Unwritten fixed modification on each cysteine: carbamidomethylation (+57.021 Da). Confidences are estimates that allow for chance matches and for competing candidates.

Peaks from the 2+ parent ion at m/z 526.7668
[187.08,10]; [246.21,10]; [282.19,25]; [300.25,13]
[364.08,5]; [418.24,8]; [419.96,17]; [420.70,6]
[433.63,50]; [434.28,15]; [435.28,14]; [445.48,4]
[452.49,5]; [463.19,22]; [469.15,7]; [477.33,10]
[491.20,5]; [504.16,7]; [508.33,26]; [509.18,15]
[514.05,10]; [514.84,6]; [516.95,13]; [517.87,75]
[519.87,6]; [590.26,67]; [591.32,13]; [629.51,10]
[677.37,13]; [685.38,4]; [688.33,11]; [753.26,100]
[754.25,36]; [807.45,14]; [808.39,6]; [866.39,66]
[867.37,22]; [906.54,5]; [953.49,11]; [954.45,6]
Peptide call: VSIYGN(deam)GDVK
Assignment confidence: 95%
Modified residues: deamidation on N6
Calculated mass: 1051.5186 Da
Bond coverage: 7 of 9
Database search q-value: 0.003
Observed mass: 1051.519 Da
Order taken from the database: G5-N6, G7-D8
Peak labels: b2 (187.08); y2 (246.21); b3-H2O (282.19); b3 (300.25); y4 (418.24); y8^2+ (433.63); b4 (463.19); y9^2+ (477.33); prec-H2O^2+ (517.87); y6 (590.26); y6 13C (591.32); y7 (753.26); y7 13C (754.25); b8 (807.45); b8 13C (808.39); y8 (866.39); y8 13C (867.37); b9 (906.54); y9 (953.49); y9 13C (954.45)

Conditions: This one is from Ceratopteris richardii. Enzyme: trypsin. MS/MS acquired on Orbitrap Fusion. The fragment scans are low resolution (about ±0.5 m/z).